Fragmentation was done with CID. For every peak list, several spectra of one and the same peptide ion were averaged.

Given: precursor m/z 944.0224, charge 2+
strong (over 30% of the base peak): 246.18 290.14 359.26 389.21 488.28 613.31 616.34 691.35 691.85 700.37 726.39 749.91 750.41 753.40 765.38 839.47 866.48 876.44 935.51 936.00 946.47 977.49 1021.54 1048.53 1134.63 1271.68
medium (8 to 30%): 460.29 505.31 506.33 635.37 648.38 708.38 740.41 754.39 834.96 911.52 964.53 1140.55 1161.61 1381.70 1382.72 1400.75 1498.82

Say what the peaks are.
* 246.18 = y2 +VK
* 359.26 = y3 +I
* 506.33 = y4 +F
* 635.37 = y5 +E
* 964.53 = y8 +SEI
* 1021.54 = y9 +G
* 1134.63 = y10 +L
* 1271.68 = y11 +H
* 700.37 = y12^2 +Q
* 1498.82 = y13 +V
* 749.91 = y13^2
* 834.96 = y15^2 +AV
* 290.14 = b3 +AFA
* 389.21 = b4 +V
* 488.28 = b5 +V
* 616.34 = b6 +Q
* 753.40 = b7 +H
* 866.48 = b8 +L
* 1381.70 = b13
* 691.35 = b13^2
* 1382.72 = y12-NH3
* 691.85 = y12-NH3^2
* 460.29 = a5
* 935.51 = precursor-NH3^2
* 750.41 = y13^2 iso1
* 754.39 = b7 iso1
* 936.00 = precursor-NH3^2 iso1

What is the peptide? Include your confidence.
AFAVVQHLGSEIEFIVK 99%

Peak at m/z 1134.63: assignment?
The ion observed at m/z 1134.63 is y10. It represents the last 10 residues (LGSEIEFIVK), charge 1+.

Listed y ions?
y2, y3, y4, y5, y8, y9, y10, y11, y12, y13 and y15.

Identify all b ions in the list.
b3, b4, b5, b6, b7, b8 and b13.